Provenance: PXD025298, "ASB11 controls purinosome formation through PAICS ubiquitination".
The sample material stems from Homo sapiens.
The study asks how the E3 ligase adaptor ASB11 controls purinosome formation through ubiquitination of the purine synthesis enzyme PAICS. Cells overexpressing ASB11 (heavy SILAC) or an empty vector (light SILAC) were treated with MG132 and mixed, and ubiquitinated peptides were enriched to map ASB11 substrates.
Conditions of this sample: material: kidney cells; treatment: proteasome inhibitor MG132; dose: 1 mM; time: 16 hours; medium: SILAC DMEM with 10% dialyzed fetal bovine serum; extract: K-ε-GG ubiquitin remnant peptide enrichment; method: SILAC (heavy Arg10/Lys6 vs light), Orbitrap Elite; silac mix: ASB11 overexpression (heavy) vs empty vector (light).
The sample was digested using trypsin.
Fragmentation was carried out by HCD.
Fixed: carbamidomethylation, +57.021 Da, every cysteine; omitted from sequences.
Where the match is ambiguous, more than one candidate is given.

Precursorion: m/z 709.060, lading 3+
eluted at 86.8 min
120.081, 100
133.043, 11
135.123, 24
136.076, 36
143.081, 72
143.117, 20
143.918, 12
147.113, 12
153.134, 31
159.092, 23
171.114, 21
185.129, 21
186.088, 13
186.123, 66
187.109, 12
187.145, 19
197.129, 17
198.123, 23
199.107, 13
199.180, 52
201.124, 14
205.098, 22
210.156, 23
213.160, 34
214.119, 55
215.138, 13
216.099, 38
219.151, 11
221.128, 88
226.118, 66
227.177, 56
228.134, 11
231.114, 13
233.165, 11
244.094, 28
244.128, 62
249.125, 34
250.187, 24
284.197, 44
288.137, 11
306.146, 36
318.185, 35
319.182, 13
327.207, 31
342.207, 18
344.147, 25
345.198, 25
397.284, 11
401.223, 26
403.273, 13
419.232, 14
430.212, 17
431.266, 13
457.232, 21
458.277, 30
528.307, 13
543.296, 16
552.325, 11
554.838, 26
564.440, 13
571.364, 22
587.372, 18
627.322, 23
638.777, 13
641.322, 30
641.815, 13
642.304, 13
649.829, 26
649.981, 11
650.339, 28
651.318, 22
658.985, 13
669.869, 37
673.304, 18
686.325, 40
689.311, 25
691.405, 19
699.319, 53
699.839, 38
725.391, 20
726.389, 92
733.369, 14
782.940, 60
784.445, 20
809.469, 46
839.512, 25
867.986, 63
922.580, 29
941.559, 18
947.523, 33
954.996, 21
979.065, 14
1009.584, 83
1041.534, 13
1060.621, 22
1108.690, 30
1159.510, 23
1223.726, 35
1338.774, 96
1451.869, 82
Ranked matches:
* AATFGLILDDVSLTHLTFGK[Label:13C(6)] [confident]
Formula: C92[13C]6H155N23O29; Calculated monoisotopic mass: 2124.1562 Da; Cleavages seen: 16 of 19; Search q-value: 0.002; From protein: Prohibitin 1 (PHB1, P35232); Protein positions: 158-177; Measured neutral mass: 2124.158 Da; Order taken from the database: T14-H15, T17-F18
Fragment matches:
y1	153.13
y2	210.16
y4	458.28
y5	571.36
y7	809.47
y8	922.58
y9	1009.58
y10	1108.69
y10 2+	554.84
y11	1223.73
y12 2+	669.87
y13 2+	726.39
y14 2+	782.94
y15 2+	839.51
y16 2+	867.99
y17 2+	941.56
b2	143.08
b3	244.13
y1-H2O	135.12
y4-NH3 2+	221.13
y6-NH3	691.41
b3-H2O	226.12
b5-H2O	430.21
b6-H2O	543.30
internal GLI	284.20
internal TFG-H2O	288.14
internal TFG	306.15
internal FGL	318.19
internal ILD	342.21
internal LDD	344.15
internal GLIL	397.28
internal TFGL	419.23
internal FGLI	431.27
internal ILDD	457.23
imm F	120.08
internal FGL M+1	319.18